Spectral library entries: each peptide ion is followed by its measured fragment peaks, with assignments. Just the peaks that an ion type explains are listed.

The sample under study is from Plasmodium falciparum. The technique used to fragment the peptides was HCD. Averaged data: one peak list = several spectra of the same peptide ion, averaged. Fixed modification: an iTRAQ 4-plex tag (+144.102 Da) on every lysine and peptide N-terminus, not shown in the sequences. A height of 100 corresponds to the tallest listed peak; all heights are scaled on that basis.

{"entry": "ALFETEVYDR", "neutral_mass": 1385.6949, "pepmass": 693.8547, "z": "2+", "mz_values": [136.08, 145.11, 158.09, 175.12, 188.15, 201.12, 213.09, 216.15, 229.12, 231.10, 233.17, 261.16, 273.12, 277.12, 279.10, 290.15, 301.24, 329.23, 330.17, 378.17, 436.18, 448.31, 453.21, 476.30, 552.28, 605.34, 681.32, 688.38, 706.39, 782.37, 817.42, 835.43, 893.40, 911.41, 1058.48, 1171.57], "intensity_values": [39, 60, 12, 100, 35, 14, 7, 63, 9, 12, 3, 3, 10, 6, 5, 5, 11, 35, 6, 5, 10, 12, 6, 12, 17, 12, 5, 6, 4, 19, 5, 8, 4, 15, 22, 16], "label": ["Y immonium", "cleaved tag", "y1-NH3", "y1", "a1", "internal-EV-CO", "internal-ET-H2O", "b1", "internal-EV", "internal-ET", "internal-LF-CO", "internal-LF", "y2-NH3", "internal-FE", "internal-YD", "y2", "a2", "b2", "internal-TEV", "internal-FET", "y3-NH3", "a3", "y3", "b3", "y4", "b4", "y5", "b5-H2O", "b5", "y6", "b6-H2O", "b6", "y7-H2O", "y7", "y8", "y9"]}
Match confidence: almost certain, 99%